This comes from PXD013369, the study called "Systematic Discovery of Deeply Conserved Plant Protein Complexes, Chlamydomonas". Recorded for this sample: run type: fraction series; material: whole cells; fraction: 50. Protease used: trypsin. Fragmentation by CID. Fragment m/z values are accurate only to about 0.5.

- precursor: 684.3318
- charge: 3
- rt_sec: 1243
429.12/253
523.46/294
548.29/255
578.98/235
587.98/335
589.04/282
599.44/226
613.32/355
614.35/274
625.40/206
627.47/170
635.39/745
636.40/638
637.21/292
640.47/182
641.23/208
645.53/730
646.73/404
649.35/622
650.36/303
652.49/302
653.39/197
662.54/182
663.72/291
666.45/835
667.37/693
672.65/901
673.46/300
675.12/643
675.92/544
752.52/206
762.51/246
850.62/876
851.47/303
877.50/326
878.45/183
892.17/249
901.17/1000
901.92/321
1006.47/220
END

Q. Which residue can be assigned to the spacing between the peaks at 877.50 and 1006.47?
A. gap=128.97; residue=glutamate (E); residue mass=129.04

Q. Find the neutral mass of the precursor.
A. 2049.974 Da, i.e. (m/z − 1.00728) × 3.

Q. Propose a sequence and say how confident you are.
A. {"LHTHLAENEEDITYTHK": "99%"}

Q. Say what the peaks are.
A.
- 523.46: b9^2
- 548.29: y4
- 578.98: b10-H2O^2
- 587.98: b10^2
- 625.40: y10^2
- 645.53: b11^2
- 649.35: y5
- 650.36: y5 M+1
- 752.52: b13^2
- 762.51: y6
- 850.62: y14^2
- 877.50: y7
- 878.45: y7 M+1
- 892.17: y15-H2O^2
- 901.17: y15^2
- 1006.47: y8